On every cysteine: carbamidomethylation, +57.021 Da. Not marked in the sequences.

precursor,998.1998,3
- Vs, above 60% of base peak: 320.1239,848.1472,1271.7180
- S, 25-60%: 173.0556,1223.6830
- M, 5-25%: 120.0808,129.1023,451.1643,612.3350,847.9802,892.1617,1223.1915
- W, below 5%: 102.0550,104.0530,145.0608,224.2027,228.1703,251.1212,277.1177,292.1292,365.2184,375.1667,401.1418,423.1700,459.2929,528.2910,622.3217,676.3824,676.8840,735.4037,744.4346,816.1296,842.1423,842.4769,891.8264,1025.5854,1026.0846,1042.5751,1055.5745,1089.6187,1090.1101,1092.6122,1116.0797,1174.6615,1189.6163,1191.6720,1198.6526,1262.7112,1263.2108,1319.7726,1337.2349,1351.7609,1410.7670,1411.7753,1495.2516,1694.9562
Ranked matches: {"(+43.01)-EFMPPGLQELIPFVKPAPIEQEPSKK": 0.90}
Error: -0.1 ppm
Matched intensity: 91%
Cleavages seen: 12 of 25
Order not shown by the fragments: G6-L7, E9-I11, P12-V14, P16-A17, P18-E22, P23-K26
Assigned peaks: 102.0550 = imm. E; 104.0530 = imm. M; 120.0808 = imm. F; 129.1023 = y1-18; 145.0608 = a1; 173.0556 = b1; 228.1703 = int VK; 292.1292 = a2; 320.1239 = b2; 365.2184 = int PPGL; 423.1700 = a3; 451.1643 = b3; 459.2929 = y4; 528.2910 = y9^2; 612.3350 = y11^2; 622.3217 = int PPGLQE; 676.3824 = y12^2; 676.8840 = y12^2 iso1; 847.9802 = y15^2; 848.1472 = y23^3; 891.8264 = y24^3; 892.1617 = y24^3 iso1; 1025.5854 = y18^2; 1026.0846 = y18^2 iso1; 1055.5745 = y9; 1089.6187 = y19^2; 1174.6615 = y21^2; 1223.1915 = y22^2; 1223.6830 = y22^2 iso1; 1262.7112 = y23-18^2; 1263.2108 = y23-17^2; 1271.7180 = y23^2; 1337.2349 = y24^2; 1351.7609 = y12; 1410.7670 = y25^2; 1694.9562 = y15

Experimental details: The material is from Homo sapiens. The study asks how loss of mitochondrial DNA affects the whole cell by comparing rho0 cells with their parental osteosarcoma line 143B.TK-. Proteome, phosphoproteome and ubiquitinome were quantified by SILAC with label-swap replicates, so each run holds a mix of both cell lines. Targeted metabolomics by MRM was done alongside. Experimental condition: material: cells; strain: 143B.TK- and its rho0 derivative (mixed); method: SILAC labelling, Q Exactive; silac mix: rho0 cells versus parental 143B.TK- cells. The proteins underwent trypsin digestion. Peptide fragmentation: HCD.